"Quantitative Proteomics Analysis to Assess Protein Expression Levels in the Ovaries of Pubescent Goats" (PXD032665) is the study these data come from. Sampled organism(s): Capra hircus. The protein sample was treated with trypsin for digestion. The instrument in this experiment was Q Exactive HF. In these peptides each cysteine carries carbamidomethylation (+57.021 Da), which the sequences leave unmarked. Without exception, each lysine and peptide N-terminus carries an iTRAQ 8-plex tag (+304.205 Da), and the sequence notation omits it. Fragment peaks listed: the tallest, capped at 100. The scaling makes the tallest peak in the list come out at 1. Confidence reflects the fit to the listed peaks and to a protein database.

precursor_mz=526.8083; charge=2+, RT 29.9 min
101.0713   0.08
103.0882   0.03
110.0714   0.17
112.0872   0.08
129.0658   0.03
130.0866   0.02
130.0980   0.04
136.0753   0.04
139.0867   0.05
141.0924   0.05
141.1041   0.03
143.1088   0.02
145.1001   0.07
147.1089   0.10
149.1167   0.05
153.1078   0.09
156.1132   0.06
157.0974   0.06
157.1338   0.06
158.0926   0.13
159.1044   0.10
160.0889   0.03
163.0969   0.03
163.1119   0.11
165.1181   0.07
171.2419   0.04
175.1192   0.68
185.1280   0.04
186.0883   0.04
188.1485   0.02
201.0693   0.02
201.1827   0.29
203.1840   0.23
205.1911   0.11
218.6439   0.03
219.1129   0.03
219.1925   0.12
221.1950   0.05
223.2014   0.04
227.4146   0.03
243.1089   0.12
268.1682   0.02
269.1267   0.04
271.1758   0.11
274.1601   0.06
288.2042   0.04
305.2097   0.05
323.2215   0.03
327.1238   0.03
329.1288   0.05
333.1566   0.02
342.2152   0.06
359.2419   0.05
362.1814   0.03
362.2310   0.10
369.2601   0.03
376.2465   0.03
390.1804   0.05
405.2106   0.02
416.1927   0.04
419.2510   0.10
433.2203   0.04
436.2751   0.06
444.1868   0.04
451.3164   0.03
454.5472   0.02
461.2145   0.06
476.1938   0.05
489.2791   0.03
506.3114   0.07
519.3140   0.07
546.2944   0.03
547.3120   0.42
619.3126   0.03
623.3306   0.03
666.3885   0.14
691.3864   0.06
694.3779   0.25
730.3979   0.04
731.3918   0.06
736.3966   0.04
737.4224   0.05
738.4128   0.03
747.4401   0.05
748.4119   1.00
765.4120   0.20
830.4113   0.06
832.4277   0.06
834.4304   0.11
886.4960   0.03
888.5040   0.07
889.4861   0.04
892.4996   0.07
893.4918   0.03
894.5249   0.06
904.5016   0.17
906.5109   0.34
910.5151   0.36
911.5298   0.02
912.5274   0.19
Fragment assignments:
  101.0713 Imm-Q
  112.0872 Imm-R-NH3
  158.0926 y1-NH3
  175.1192 y1
  271.1758 y2-NH3
  288.2042 y2
  305.2097 whole tag
  333.1566 int(GQF)
  342.2152 y3-NH3
  359.2419 y3
  362.2310 b1
  419.2510 b2
  489.2791 y4-NH3
  506.3114 y4
  519.3140 a3
  547.3120 b3
  666.3885 a4
  691.3864 y6
  694.3779 b4
  737.4224 a5
  765.4120 b5
First choice: GGQFAIR 0.95
PTMs: only the fixed ones | Elemental formula: C40[13C]7H77N14[15N]O12 | Precursor error: -5.8 ppm | Intensity explained: 31% | Bonds covered: 6 of 6 | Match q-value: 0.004 | Precursor neutral mass: 1051.602 Da